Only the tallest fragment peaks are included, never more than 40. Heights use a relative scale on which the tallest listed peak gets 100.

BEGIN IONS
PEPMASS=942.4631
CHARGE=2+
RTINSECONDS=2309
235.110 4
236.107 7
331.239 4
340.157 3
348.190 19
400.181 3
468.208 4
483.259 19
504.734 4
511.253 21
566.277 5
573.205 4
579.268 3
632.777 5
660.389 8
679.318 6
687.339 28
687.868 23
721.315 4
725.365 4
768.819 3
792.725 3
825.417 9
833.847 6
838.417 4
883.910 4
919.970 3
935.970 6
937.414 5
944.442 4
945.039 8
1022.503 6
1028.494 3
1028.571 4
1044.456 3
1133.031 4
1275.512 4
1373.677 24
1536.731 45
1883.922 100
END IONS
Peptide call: YAIYPNQQMDSELIAK (moderate)
Identified fragments: {"b2": 235.11, "y3": 331.24, "b3": 348.19, "a4": 483.26, "b4": 511.25, "y6": 660.39, "y12++": 687.34, "y14++": 825.42, "y12": 1373.68, "y13": 1536.73, "prec": 1883.92}

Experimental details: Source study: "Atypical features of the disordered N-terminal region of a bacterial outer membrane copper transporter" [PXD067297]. This sample is of Caulobacter vibrioides NA1000 origin. The protein sample was treated with trypsin for digestion. Spectra from timsTOF Pro.